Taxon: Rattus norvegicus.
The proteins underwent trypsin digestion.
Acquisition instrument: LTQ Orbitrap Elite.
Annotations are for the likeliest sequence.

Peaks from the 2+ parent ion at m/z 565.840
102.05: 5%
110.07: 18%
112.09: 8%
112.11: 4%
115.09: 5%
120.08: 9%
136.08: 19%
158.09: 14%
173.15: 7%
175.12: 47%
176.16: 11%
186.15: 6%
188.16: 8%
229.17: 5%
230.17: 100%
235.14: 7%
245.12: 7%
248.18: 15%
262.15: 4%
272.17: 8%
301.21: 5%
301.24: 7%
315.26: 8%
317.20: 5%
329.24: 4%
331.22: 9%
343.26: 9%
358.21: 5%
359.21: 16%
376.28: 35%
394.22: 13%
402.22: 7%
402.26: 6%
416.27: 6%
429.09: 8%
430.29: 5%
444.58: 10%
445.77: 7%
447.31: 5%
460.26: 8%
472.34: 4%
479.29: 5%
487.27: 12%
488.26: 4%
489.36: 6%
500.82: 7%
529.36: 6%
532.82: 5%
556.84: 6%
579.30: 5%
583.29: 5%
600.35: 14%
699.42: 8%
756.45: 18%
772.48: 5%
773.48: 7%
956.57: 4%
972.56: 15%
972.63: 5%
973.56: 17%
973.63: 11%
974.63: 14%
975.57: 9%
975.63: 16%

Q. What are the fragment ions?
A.
| m/z | ion |
|---|---|
| 175.12 | y1+ +R |
| 262.15 | y2+ +S |
| 772.48 | y7+ |
| 359.21 | b1+ +[+229.1629]-E |
| 487.27 | b2+ +Q |
| 600.35 | b3+ +I |
| 699.42 | b4+ +V |
| 756.45 | b5+ +G |
| 956.57 | b7+ +LS |
| 158.09 | y1-NH3+ |
| 245.12 | y2-NH3+ |
| 358.21 | y3-NH3+ |
| 331.22 | a1+ |
| 556.84 | parent-H2O++ |
| 102.05 | imm E |
| 112.09 | imm R-NH3 |
| 230.17 | whole tag |

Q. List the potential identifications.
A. [+229.1629]-EQIVGLSR [probable, 90%]; else [+229.1629]-EQIVGISR [unlikely, 10%]

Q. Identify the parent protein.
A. Dystroglycan 1 (Dag1, F1M8K0), residues 670 to 677 (not unique: other genes encoding it, 1).

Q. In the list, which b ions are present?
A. b1, b2, b3, b4, b5 and b7.